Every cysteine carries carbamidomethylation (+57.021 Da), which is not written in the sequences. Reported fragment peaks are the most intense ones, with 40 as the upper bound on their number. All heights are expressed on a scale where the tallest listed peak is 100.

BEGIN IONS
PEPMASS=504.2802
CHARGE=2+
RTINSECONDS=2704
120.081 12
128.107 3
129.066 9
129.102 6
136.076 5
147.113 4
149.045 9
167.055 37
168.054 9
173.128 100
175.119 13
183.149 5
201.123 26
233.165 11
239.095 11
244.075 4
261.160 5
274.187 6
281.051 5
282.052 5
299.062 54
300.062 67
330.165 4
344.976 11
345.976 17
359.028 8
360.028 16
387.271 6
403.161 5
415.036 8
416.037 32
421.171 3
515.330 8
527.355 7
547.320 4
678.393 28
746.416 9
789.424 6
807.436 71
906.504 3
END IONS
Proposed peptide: TVEYQIVR
Reliability: 99%
Chemical formula: C45H74N12O14
Calculated monoisotopic mass: 1006.5447 Da
Mass error: +1.1 ppm
Intensity explained: 44%
Bond coverage: 7 of 7
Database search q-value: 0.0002
Neutral mass: 1006.546 Da
Order not shown by the fragments: none
Matched peaks: 136.08 -> imm. Y | 173.13 -> a2 | 175.12 -> y1 | 201.12 -> b2 | 274.19 -> y2 | 330.17 -> b3 | 387.27 -> y3 | 403.16 -> int(EYQ-H2O) | 421.17 -> int(EYQ) | 515.33 -> y4 | 678.39 -> y5 | 789.42 -> y6-H2O | 807.44 -> y6 | 906.50 -> y7

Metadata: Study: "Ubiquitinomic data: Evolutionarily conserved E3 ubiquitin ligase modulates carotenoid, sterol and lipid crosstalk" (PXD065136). The sample comes from Phaffia rhodozyma. The sample: strain: CBS 6938; genotype: wild type; material: cells; time: 12 h culture; extract: K-ε-GG ubiquitin remnant peptide enrichment. Enzyme: trypsin. Instrument used: Q Exactive HF-X. Fragmentation used: HCD.